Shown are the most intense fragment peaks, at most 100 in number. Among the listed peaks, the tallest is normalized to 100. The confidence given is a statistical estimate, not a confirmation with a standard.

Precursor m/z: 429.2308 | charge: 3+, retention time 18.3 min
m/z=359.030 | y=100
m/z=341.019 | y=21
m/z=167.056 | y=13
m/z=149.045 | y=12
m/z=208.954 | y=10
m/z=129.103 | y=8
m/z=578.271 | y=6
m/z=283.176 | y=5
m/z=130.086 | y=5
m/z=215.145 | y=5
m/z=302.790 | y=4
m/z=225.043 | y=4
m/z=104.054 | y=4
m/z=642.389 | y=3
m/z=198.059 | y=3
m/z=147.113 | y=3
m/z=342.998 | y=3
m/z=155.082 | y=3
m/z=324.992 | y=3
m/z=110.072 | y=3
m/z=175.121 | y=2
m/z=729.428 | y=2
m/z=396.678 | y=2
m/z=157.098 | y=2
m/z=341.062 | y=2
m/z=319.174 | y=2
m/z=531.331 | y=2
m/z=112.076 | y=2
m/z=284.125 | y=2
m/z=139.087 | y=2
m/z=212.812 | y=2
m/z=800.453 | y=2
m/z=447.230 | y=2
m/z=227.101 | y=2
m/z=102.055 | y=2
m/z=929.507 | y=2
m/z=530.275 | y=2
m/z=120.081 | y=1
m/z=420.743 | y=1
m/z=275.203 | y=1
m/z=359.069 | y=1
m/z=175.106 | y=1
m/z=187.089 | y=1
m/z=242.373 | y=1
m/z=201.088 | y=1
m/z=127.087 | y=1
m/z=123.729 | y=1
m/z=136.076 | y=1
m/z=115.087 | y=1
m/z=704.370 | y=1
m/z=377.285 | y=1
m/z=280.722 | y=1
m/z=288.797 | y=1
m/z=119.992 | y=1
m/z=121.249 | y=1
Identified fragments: 147.113 = y_1 +K, 275.203 = y_2 +K, 215.145 = y_4++ +PG, 642.389 = y_7 +GGV, 729.428 = y_8 +S, 800.453 = y_9 +A, 929.507 = y_10 +E, 129.103 = y_1-H2O, 130.086 = y_1-NH3, 175.106 = a_2, 102.055 = Imm-E
Sequences that fit:
#1 TTGPEASGGVPGKK [probable]
PTMs: none | Formula: C54H92N16O20 | Theoretical neutral mass: 1284.6674 Da | Precursor mass error: +2.5 ppm | Share of listed intensity explained: 13% | Bonds covered: 7 of 13 | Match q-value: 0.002 | Order taken from the database: T1-P4, G8-V10, P11-G12

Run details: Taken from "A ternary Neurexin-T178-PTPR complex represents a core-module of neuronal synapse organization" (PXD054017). Species listed for the study: Mus musculus and Rattus norvegicus. Digestion of the proteins employed trypsin. Method used for fragmentation: HCD.